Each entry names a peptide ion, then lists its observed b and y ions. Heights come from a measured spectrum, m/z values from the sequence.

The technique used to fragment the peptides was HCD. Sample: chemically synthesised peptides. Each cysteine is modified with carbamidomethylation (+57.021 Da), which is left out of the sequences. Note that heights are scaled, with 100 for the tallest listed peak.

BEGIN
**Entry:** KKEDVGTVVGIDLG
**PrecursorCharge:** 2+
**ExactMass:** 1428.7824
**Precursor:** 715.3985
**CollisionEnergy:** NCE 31
| m/z | Height [%] | Annotation |
| ---: | ---: | ---: |
| 189.12 | 23 | y2 |
| 257.20 | 4 | b2 |
| 304.15 | 14 | y3 |
| 386.24 | 3 | b3 |
| 429.24 | 13 | b8^2 |
| 474.26 | 4 | y5 |
| 478.77 | 13 | b9^2 |
| 501.27 | 7 | b4 |
| 507.28 | 18 | b10^2 |
| 563.83 | 16 | b11^2 |
| 573.32 | 9 | y6 |
| 600.34 | 20 | b5 |
| 621.34 | 100 | b12^2 |
| 657.36 | 6 | b6 |
| 672.39 | 2 | y7 |
| 677.88 | 17 | b13^2 |
| 758.40 | 15 | b7 |
| 830.46 | 2 | y9 |
| 857.47 | 41 | b8 |
| 956.54 | 42 | b9 |
| 1013.56 | 29 | b10 |
| 1126.65 | 26 | b11 |
| 1241.67 | 31 | b12 |
END

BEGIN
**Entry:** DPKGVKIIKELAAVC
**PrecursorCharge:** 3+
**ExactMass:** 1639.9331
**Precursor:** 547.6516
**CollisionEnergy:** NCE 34
| m/z | Height [%] | Annotation |
| ---: | ---: | ---: |
| 179.05 | 100 | y1 |
| 213.09 | 2 | b2 |
| 278.12 | 12 | y2 |
| 341.18 | 2 | b3 |
| 398.20 | 1 | b4 |
| 497.27 | 2 | b5 |
| 646.90 | 2 | b12^2 |
| 682.42 | 6 | b13^2 |
| 731.95 | 2 | b14^2 |
END

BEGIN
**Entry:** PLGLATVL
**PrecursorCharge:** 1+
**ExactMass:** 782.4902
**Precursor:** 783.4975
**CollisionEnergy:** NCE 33
| m/z | Height [%] | Annotation |
| ---: | ---: | ---: |
| 211.14 | 27 | b2 |
| 268.17 | 100 | b3 |
| 381.25 | 59 | b4 |
| 452.29 | 56 | b5 |
| 553.33 | 37 | b6 |
| 652.40 | 18 | b7 |
END

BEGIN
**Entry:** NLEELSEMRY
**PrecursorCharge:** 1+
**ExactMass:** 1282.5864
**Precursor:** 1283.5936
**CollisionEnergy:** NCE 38
| m/z | Height [%] | Annotation |
| ---: | ---: | ---: |
| 228.13 | 100 | b2 |
| 338.18 | 12 | y2 |
| 357.18 | 63 | b3 |
| 469.22 | 53 | y3 |
| 486.22 | 56 | b4 |
| 598.27 | 7 | y4 |
| 599.30 | 10 | b5 |
| 685.30 | 12 | y5 |
| 686.34 | 7 | b6 |
| 798.38 | 33 | y6 |
| 815.38 | 5 | b7 |
| 927.42 | 24 | y7 |
| 1102.52 | 16 | b9 |
| 1169.55 | 4 | y9 |
END

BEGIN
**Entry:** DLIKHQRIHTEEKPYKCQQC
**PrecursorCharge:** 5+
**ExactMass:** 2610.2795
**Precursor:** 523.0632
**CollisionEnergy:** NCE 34
| m/z | Height [%] | Annotation |
| ---: | ---: | ---: |
| 179.05 | 100 | y1 |
| 229.12 | 24 | b2 |
| 307.11 | 2 | y2 |
| 342.20 | 2 | b3 |
| 381.22 | 1 | b9^3 |
| 446.26 | 1 | b7^2 |
| 457.92 | 2 | b11^3 |
| 492.21 | 2 | y7^2 |
| 500.94 | 2 | b12^3 |
| 543.63 | 3 | b13^3 |
| 571.33 | 8 | b9^2 |
| 621.86 | 1 | b10^2 |
| 630.34 | 3 | b15^3 |
| 673.04 | 1 | b16^3 |
| 686.38 | 4 | b11^2 |
| 714.67 | 3 | y16^3 |
| 723.29 | 1 | y5 |
| 726.38 | 1 | b17^3 |
| 750.90 | 5 | b12^2 |
| 769.07 | 3 | b18^3 |
| 814.95 | 3 | b13^2 |
END

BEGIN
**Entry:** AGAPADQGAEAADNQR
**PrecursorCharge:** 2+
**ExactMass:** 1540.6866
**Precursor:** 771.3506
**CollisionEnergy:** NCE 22
| m/z | Height [%] | Annotation |
| ---: | ---: | ---: |
| 175.12 | 2 | y1 |
| 297.16 | 1 | b4 |
| 368.19 | 4 | b5 |
| 417.22 | 4 | y3 |
| 483.22 | 6 | b6 |
| 532.25 | 6 | y4 |
| 603.28 | 6 | y5 |
| 611.28 | 6 | b7 |
| 668.30 | 1 | b8 |
| 671.80 | 100 | y13^2 |
| 674.32 | 7 | y6 |
| 707.32 | 12 | y14^2 |
| 739.34 | 3 | b9 |
| 803.36 | 6 | y7 |
| 868.38 | 3 | b10 |
| 874.40 | 3 | y8 |
| 931.42 | 13 | y9 |
| 939.42 | 3 | b11 |
| 1010.45 | 3 | b12 |
| 1059.48 | 7 | y10 |
| 1125.48 | 2 | b13 |
| 1174.51 | 5 | y11 |
| 1245.55 | 2 | y12 |
| 1342.60 | 2 | y13 |
END

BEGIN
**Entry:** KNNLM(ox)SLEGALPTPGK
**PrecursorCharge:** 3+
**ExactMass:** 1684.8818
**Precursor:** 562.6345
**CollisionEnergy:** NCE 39
| m/z | Height [%] | Annotation |
| ---: | ---: | ---: |
| 147.11 | 10 | y1 |
| 204.13 | 14 | y2 |
| 250.15 | 5 | y5^2 |
| 301.19 | 100 | y3 |
| 306.69 | 1 | y6^2 |
| 309.16 | 6 | b5^2 |
| 352.67 | 2 | b6^2 |
| 357.19 | 4 | b3 |
| 402.23 | 8 | y4 |
| 470.27 | 12 | b4 |
| 499.29 | 32 | y5 |
| 612.37 | 7 | y6 |
| 617.31 | 7 | b5 |
| 683.41 | 2 | y7 |
| 704.34 | 15 | b6 |
| 740.43 | 12 | y8 |
| 817.42 | 4 | b7 |
| 869.47 | 6 | y9 |
| 1003.49 | 3 | b9 |
| 1074.52 | 3 | b10 |
END